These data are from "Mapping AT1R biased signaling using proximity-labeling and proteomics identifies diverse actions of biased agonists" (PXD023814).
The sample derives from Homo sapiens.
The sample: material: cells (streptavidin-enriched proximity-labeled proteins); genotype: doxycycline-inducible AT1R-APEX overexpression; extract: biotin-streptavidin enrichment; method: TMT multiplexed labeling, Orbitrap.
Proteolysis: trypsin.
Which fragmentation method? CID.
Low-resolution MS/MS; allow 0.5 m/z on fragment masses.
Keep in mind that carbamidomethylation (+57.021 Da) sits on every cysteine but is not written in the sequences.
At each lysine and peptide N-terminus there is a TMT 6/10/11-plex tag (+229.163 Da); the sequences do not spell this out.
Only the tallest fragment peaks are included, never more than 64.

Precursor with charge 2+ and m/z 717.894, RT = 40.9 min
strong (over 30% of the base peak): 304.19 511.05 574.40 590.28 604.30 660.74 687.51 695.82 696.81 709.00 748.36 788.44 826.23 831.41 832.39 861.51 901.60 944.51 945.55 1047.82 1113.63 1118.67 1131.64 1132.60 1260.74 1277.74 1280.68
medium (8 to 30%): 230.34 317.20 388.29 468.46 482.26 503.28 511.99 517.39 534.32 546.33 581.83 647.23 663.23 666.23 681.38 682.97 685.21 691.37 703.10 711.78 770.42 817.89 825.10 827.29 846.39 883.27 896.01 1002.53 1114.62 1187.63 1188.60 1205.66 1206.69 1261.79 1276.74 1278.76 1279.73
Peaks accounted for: 304.19 = y2; 317.20 = b1; 388.29 = b2; 534.32 = y4; 546.33 = a3; 574.40 = b3; 687.51 = b4; 709.00 = p-H2O^2; 748.36 = y6; 770.42 = b5-H2O; 788.44 = b5; 861.51 = y7; 901.60 = b6; 1002.53 = b7; 1113.63 = b8-H2O; 1114.62 = b8-H2O 13C; 1118.67 = y9; 1131.64 = b8; 1132.60 = b8 13C; 1260.74 = b9; 1261.79 = b9 13C
Putative IDs:
1. SAWLTLTEER	0.99
Modifications: only the fixed ones
Chemical formula: C61[13C]4H104N15[15N]O20
Monoisotopic mass: 1433.7717 Da
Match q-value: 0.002
From protein: Utrophin (UTRN, P46939)
Observed mass: 1433.773 Da